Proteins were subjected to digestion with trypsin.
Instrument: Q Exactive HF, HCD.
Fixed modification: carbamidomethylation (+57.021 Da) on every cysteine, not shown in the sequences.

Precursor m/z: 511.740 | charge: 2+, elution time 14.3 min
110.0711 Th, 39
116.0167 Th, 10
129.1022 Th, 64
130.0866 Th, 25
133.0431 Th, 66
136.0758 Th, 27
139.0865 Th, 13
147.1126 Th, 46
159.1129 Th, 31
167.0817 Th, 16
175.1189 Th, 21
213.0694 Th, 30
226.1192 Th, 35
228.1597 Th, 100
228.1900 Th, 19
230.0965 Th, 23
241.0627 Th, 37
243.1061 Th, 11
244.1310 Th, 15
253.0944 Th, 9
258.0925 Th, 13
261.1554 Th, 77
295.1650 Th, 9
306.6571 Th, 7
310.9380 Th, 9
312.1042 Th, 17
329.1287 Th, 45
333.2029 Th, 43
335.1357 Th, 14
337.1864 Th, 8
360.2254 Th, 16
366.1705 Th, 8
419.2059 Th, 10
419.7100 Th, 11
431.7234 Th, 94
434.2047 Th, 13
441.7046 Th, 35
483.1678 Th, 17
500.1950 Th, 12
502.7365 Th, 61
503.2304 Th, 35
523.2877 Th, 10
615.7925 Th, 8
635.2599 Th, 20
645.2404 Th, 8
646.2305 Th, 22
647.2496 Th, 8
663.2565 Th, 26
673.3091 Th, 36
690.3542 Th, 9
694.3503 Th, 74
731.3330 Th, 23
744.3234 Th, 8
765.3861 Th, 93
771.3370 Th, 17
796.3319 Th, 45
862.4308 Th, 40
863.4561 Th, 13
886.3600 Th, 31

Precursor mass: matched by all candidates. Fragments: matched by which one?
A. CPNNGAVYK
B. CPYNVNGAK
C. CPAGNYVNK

Candidate C: CPAGNYVNK. A count of matched b and y ions gives 5 for A, 5 for B and 12 for C.

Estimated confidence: very strong
Ion assignments: 129.10 y1-H2O; 130.09 y1-NH3; 133.04 a1; 136.08 imm. Y; 147.11 y1; 226.12 int. PAG; 230.10 a2; 244.13 y2-NH3; 258.09 b2; 261.16 y2; 329.13 b3; 335.14 int. GNY; 360.23 y3; 431.72 y8^2; 434.20 int. GNYV; 483.17 b5-NH3; 500.20 b5; 502.74 precursor-H2O^2; 503.23 precursor-NH3^2; 523.29 y4; 635.26 a6; 645.24 b6-H2O; 646.23 b6-NH3; 663.26 b6; 694.35 y6; 744.32 b7-H2O; 765.39 y7; 862.43 y8